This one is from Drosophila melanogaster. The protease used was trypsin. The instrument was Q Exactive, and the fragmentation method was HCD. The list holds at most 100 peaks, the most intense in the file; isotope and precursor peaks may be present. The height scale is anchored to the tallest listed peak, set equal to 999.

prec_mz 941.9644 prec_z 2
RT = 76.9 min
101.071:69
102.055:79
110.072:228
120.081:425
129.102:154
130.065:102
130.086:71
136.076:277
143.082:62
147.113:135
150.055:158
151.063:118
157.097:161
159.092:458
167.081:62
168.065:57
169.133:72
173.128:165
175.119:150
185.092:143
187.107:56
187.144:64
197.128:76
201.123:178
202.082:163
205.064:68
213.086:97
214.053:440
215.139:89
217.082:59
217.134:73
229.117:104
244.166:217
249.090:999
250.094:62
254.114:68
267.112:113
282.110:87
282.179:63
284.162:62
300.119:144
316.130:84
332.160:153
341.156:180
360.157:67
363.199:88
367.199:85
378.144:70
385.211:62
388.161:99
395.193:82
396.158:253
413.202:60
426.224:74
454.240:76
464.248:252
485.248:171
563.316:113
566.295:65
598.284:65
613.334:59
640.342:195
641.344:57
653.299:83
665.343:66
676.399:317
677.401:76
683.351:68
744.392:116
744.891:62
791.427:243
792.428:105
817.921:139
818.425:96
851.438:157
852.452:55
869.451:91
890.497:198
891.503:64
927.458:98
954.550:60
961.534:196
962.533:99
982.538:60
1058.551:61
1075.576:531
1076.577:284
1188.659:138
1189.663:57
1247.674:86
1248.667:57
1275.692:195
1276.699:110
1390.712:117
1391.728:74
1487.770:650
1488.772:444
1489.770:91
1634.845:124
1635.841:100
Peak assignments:
- imm(F), 120.081
- internal SI-CO, 173.128
- y_1, 175.119
- b_2-CH4SO, 185.092
- internal SI, 201.123
- internal PD, 213.086
- internal DL, 229.117
- b_2, 249.090
- b_2 isotope, 250.094
- internal PDS-H2O, 282.110
- internal PDS, 300.119
- b_3-CH4SO, 332.160
- internal FPD, 360.157
- y_3, 363.199
- b_3-H2O, 378.144
- b_3, 396.158
- internal PDSI, 413.202
- y_4, 464.248
- y_5, 563.316
- internal PDSINA, 598.284
- y_6, 676.399
- y_6 isotope, 677.401
- y_14++, 744.392
- y_14++ isotope, 744.891
- y_7, 791.427
- y_7 isotope, 792.428
- y_15++, 817.921
- y_15++ isotope, 818.425
- y_8, 890.497
- y_8 isotope, 891.503
- y_9, 961.534
- y_9 isotope, 962.533
- y_10-NH3, 1058.551
- y_10, 1075.576
- y_10 isotope, 1076.577
- y_11, 1188.659
- y_11 isotope, 1189.663
- y_12, 1275.692
- y_12 isotope, 1276.699
- y_13, 1390.712
- y_14, 1487.770
- y_14 isotope, 1488.772
- y_14 2nd isotope, 1489.770
- y_15, 1634.845
- y_15 isotope, 1635.841
Assignment: TM(ox)FPDSINAVDLVTSTR [0.99]
Molecular formula: C80H131N21O29S
Calculated monoisotopic mass: 1881.9142 Da
Precursor mass error: +0.0 ppm
Share of listed intensity explained: 58%
Bonds covered: 14 of 16
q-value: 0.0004
Peptide ends: one end was not made by the enzyme
Order not shown by the fragments: T1-M2, S15-T16